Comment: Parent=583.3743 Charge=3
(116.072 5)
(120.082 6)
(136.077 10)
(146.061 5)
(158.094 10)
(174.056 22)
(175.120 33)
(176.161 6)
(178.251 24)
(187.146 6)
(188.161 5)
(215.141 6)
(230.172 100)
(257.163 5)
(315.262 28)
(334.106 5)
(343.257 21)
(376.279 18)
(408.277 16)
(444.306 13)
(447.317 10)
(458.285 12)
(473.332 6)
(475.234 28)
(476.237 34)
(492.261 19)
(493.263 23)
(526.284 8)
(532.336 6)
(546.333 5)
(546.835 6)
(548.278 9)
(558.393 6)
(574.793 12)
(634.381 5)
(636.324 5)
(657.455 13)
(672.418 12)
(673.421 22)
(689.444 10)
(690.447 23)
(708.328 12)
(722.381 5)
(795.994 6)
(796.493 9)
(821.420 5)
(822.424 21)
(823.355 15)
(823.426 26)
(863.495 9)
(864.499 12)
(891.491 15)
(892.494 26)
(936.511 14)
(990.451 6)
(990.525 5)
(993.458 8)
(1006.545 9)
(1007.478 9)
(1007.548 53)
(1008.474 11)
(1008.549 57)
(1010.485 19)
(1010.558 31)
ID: [TMT6plex]-K[TMT6plex]IDFEPLAK[TMT6plex] [probable]
Chemical formula: C74[13C]12H141N14[15N]3O20
Precursor mass error: +9.0 ppm
Intensity explained: 19%
Cleavages seen: 4 of 8
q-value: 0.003
From protein: Cell divisionFtsK/SpoIIIE (Dhaf_2954, B8FYQ4)
Neutral mass: 1747.101 Da
Order taken from the database: K1-D3, F4-E5, P6-L7
Annotated peaks: 120.082 F immonium; 230.172 whole tag; 376.279 y1; 408.277 b3²⁺; 447.317 y2; 458.285 y6-H2O²⁺; 546.333 b5²⁺; 546.835 b5²⁺ 13C; 657.455 y4

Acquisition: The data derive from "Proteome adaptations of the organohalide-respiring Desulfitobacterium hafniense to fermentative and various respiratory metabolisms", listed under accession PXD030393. The sample is from Desulfitobacterium hafniense DCB-2. Conditions of this sample: strain: DCB-2; material: cells; extract: OFF-Gel peptide fraction; fraction: 06. The proteins had been digested by trypsin. Peptides were fragmented with HCD and the spectra were recorded on Orbitrap Fusion Lumos.